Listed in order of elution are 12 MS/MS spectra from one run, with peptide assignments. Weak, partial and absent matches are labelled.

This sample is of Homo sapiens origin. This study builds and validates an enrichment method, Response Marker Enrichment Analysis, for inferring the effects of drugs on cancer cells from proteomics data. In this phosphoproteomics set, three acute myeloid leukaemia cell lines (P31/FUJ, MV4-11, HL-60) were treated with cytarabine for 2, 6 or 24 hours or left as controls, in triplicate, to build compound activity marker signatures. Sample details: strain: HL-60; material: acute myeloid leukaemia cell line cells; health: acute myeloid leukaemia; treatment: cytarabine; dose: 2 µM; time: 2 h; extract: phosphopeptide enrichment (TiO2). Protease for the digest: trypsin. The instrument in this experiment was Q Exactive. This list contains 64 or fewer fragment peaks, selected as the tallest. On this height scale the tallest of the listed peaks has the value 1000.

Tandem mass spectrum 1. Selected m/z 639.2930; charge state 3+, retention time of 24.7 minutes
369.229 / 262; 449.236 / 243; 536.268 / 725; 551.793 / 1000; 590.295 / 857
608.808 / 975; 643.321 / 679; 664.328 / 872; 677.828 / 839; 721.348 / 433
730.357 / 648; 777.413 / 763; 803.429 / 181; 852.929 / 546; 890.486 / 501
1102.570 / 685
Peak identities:
mz,ion
551.793,y9++
608.808,y10++
664.328,y5
777.413,y6
536.268,y4
1102.570,y9
643.321,y11-H3PO4++
730.357,y13-H3PO4++
890.486,y7
449.236,y3
Best match: SGTLSSS[Phospho]NPDLLQSHHR [low, 55%] / SGTLS[Phospho]SSNPDLLQSHHR [very low, 30%] / SGTLSS[Phospho]SNPDLLQSHHR [very low, 15%]
Positional isomers that this scan does not fully resolve.
Observed mass: 1914.857 Da

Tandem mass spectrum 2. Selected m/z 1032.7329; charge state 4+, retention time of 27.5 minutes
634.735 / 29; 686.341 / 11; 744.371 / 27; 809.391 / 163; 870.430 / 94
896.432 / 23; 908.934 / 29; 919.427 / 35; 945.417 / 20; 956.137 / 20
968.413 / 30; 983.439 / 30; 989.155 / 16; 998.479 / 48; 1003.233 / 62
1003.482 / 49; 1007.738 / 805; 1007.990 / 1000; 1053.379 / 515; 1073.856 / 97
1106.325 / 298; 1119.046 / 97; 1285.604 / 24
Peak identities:
mz,ion
1007.990,parent-H3PO4++++ iso1
1007.738,parent-H3PO4++++
809.391,b7
1119.046,b20++
870.430,y8
908.934,b16++
744.371,b13++
896.432,y17-H3PO4++
945.417,y17++
686.341,y6
Best match: SPRPQQDPARPQEPTMPPPETPSEGRQPS[Phospho]PSPSPTER as its M+2 isotope [very low, 35%] / SPRPQQDPARPQEPTMPPPET[Phospho]PSEGRQPSPSPSPTER as its M+2 isotope [very low, 15%] / SPRPQQDPARPQEPTMPPPETPS[Phospho]EGRQPSPSPSPTER as its M+2 isotope [very low, 5%]
Positional isomers that this scan does not fully resolve.
Observed mass: 4126.902 Da (M+2 peak)

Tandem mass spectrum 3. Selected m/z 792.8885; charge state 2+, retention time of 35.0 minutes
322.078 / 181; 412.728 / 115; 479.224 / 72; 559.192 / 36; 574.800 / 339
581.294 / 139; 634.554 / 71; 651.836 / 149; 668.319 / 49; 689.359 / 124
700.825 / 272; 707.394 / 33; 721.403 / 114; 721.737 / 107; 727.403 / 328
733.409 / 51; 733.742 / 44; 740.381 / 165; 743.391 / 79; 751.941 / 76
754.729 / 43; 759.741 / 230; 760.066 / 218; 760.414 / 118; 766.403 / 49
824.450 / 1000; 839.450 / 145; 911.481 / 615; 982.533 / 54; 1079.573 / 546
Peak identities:
mz,ion
824.450,y8
911.481,y9
1079.573,y11
574.800,y12-H3PO4++
727.403,y7
700.825,y14++
322.078,internal PGS[Phospho]
651.836,y14-H3PO4++
581.294,internal PPGSLE
412.728,y8++
Best match: LAPGS[Phospho]PASPPGSLEPK [fairly high, 90%]
Precursor error: +1.8 ppm
Share of listed intensity explained: 66%
Observed mass: 1583.762 Da
Cleavage: one end was not made by the enzyme
Order taken from the database: L1-A2, P3-S5, P6-A7, P10-K16

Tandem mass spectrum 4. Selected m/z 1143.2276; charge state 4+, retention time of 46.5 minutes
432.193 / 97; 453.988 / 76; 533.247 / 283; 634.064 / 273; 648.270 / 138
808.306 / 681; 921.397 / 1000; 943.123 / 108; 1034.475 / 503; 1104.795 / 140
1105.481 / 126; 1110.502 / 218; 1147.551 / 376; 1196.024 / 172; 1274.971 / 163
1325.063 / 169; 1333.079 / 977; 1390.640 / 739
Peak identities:
mz,ion
921.397,y7
1333.079,b23-H3PO4++
1390.640,y12
808.306,y6
1034.475,y8
1147.551,y9
533.247,y4
648.270,y5
Best match: KKGEEEVT[Phospho]AVDGYETDHQDYC[Carbamidomethyl]EVC[Carbamidomethyl]QQGGEIILC[Carbamidomethyl]DTC[Carbamidomethyl]PR as its M+1 isotope [very low, 20%] / KKGEEEVTAVDGYET[Phospho]DHQDYC[Carbamidomethyl]EVC[Carbamidomethyl]QQGGEIILC[Carbamidomethyl]DTC[Carbamidomethyl]PR as its M+1 isotope [very low, 20%] / KKGEEEVTAVDGY[Phospho]ETDHQDYC[Carbamidomethyl]EVC[Carbamidomethyl]QQGGEIILC[Carbamidomethyl]DTC[Carbamidomethyl]PR as its M+1 isotope [very low, 10%] / KKGEEEVTAVDGYETDHQDY[Phospho]C[Carbamidomethyl]EVC[Carbamidomethyl]QQGGEIILC[Carbamidomethyl]DTC[Carbamidomethyl]PR as its M+1 isotope [very low, 10%]
Positional isomers that this scan does not fully resolve.
Observed mass: 4568.881 Da (M+1 peak)

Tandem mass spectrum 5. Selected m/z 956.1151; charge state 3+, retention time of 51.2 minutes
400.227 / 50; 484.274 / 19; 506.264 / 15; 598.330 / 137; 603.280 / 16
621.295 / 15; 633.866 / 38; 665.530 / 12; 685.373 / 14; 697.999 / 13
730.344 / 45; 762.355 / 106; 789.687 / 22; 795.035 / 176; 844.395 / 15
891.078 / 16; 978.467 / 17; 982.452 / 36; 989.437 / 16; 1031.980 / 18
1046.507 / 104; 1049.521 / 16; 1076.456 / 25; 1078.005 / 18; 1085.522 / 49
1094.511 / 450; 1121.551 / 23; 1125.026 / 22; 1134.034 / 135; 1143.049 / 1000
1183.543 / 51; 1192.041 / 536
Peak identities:
mz,ion
1143.049,y21-H3PO4++
1192.041,y21++
1094.511,y20-H3PO4++
598.330,y5
1183.543,b22++
400.227,y3
1076.456,y9
484.274,b5
978.467,y9-H3PO4
989.437,y8
1049.521,y10-H3PO4
506.264,internal PPPVD
685.373,y6
Best match: VSTPVPPPVDDTWLQSASS[Phospho]HSPTPQR [low, 45%] / VSTPVPPPVDDTWLQSASSHS[Phospho]PTPQR [very low, 25%] / VSTPVPPPVDDTWLQSAS[Phospho]SHSPTPQR [very low, 20%]
Positional isomers that this scan does not fully resolve.
Observed mass: 2865.323 Da

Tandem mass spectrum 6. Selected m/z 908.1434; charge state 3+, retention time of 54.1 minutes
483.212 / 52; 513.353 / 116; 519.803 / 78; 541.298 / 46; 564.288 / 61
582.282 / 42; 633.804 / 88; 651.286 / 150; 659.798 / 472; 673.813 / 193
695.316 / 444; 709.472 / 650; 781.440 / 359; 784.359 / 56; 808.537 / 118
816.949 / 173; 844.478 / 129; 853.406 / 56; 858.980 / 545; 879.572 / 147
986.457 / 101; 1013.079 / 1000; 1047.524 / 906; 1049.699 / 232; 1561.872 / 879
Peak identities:
mz,ion
1013.079,y20++
1561.872,y15
709.472,y6
781.440,y15++
1049.699,y10
816.949,y16++
879.572,y8
808.537,y7
513.353,y4
Best match: S[Phospho]LQTTSPPVVAPGNEN[Deamidated]GLAVPVPLRK [medium, 75%] / S[Phospho]LQTTSPPVVAPGN[Deamidated]ENGLAVPVPLRK [very low, 10%]
Observed mass: 2721.408 Da

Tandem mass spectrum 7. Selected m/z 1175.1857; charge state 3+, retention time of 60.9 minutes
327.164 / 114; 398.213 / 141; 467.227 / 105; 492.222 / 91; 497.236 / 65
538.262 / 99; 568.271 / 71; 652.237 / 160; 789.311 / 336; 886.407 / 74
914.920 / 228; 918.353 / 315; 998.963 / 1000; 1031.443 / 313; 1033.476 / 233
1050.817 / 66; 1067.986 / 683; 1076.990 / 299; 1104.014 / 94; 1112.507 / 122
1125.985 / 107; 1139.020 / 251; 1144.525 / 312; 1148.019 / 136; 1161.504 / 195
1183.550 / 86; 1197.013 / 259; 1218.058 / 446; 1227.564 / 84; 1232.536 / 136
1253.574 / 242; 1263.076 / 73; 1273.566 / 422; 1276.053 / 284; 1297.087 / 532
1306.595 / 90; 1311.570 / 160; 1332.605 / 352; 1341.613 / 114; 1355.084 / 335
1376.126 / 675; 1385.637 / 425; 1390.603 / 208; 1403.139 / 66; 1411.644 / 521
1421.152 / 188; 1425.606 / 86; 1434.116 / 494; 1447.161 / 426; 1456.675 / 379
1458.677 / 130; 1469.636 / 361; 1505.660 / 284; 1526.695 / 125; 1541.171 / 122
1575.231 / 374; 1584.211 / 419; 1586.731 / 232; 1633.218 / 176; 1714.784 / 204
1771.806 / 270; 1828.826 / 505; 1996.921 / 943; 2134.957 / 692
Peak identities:
mz,ion
1469.636,b32++
1355.084,b29++
1144.525,y12
1276.053,b27++
1183.550,y13-H2O
568.271,y5-H2O
Best match: GRGFGGANHGGYMNAGAGYGSYGYGGNSATAGYTGFV [very low, 20%] / IS[Phospho]NGREPRAPDSGLPSGGGGRPGC[Carbamidomethyl]AYPGS[Phospho]PGPGAR as its M+2 isotope [very low, 20%] / ISNGREPRAPDS[Phospho]GLPSGGGGRPGC[Carbamidomethyl]AYPGS[Phospho]PGPGAR as its M+2 isotope [very low, 10%] / ISNGREPRAPDSGLPS[Phospho]GGGGRPGC[Carbamidomethyl]AYPGS[Phospho]PGPGAR as its M+2 isotope [very low, 5%]
Observed mass: 3522.535 Da

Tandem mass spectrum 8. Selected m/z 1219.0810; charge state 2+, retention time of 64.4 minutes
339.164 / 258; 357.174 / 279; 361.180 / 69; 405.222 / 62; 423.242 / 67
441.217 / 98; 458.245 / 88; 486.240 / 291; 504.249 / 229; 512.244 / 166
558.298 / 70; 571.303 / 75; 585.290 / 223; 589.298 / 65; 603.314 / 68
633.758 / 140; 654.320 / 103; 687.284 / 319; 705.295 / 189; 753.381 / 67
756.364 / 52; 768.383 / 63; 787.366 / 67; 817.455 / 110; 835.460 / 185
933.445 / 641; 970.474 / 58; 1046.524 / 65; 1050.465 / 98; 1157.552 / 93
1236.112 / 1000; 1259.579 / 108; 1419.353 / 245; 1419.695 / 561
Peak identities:
mz,ion
933.445,y8
486.240,b4-H2O
357.174,b3
339.164,b3-H2O
504.249,b4
705.295,internal PSS[Phospho]PKQ
835.460,y8-H3PO4
1157.552,y10-H2O
603.314,b5
1046.524,y9
Best match: ELNFVTDSVEQELPSS[Phospho]PKQPI [medium, 75%] / ELNFVTDSVEQELPS[Phospho]SPKQPI [very low, 15%]
Positional isomers that this scan does not fully resolve.
Observed mass: 2436.147 Da

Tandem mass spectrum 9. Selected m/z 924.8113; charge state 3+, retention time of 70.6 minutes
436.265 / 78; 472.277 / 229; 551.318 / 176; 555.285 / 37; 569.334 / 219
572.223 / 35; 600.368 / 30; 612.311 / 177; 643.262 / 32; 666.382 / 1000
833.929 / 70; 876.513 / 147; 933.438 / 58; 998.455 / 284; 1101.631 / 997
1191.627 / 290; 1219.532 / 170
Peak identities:
mz,ion
666.382,y6
1101.631,y11
472.277,y4
569.334,y5
551.318,y11++
1219.532,b12
876.513,y8
Best match: GIPLATGDTS[Phospho]PEPELLPGAPLPPPKEV [low, 50%] / GIPLATGDT[Phospho]SPEPELLPGAPLPPPKEV [very low, 5%] / GIPLAT[Phospho]GDTSPEPELLPGAPLPPPKEV [very low, 5%]
Positional isomers that this scan does not fully resolve.
Observed mass: 2771.412 Da

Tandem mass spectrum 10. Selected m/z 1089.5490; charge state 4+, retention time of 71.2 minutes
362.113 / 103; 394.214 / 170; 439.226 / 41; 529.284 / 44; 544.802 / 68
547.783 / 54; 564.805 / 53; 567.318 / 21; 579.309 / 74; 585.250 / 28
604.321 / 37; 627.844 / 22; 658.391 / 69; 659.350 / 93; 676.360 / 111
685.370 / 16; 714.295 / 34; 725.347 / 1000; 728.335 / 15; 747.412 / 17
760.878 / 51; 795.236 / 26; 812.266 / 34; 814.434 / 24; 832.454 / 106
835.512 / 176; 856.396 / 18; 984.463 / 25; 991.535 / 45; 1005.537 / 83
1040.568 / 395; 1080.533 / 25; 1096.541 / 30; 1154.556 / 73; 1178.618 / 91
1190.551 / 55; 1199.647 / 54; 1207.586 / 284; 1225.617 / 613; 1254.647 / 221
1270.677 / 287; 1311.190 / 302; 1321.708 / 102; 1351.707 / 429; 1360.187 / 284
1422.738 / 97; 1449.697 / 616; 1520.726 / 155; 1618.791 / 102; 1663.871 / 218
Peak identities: no assignments
Best match: no reliable match
Observed mass: 4354.167 Da

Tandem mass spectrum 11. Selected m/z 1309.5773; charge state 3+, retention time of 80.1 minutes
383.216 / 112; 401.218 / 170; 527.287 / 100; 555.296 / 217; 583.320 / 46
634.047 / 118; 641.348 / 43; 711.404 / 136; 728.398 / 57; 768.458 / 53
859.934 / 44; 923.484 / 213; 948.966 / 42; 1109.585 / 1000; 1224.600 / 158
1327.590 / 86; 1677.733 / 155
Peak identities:
mz,ion
1109.585,y10
555.296,y10++
401.218,b3
1224.600,y11
711.404,internal PEDLKK
527.287,y5
768.458,y7
583.320,b5-H3PO4
948.966,y17++
Best match: LWTLS[Phospho]ANDMEDDSMDLIDSDELLDPEDLKKPDPA [very low, 25%] / LWTLSANDMEDDS[Phospho]MDLIDSDELLDPEDLKKPDPA [very low, 20%] / LWTLSANDMEDDSMDLIDS[Phospho]DELLDPEDLKKPDPA [very low, 10%]
Positional isomers that this scan does not fully resolve.
Observed mass: 3925.710 Da

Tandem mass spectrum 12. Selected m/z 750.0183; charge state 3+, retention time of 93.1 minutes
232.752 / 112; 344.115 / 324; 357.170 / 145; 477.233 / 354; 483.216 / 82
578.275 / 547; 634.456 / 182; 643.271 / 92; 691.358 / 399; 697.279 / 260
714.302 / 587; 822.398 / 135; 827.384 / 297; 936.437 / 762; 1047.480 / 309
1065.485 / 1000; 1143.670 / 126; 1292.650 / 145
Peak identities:
mz,ion
1065.485,y9
936.437,y8
714.302,b7
578.275,y5
691.358,y6
477.233,y4
344.115,b3
1047.480,y9-H2O
827.384,b8
697.279,b7-NH3
822.398,y7
643.271,b6
Best match: N[Deamidated]NNIDAAIENIENMLTSENK [low, 45%] / NN[Deamidated]NIDAAIENIENMLTSENK [very low, 25%] / NNN[Deamidated]IDAAIENIENMLTSENK [very low, 25%]
Positional isomers that this scan does not fully resolve.
Observed mass: 2247.033 Da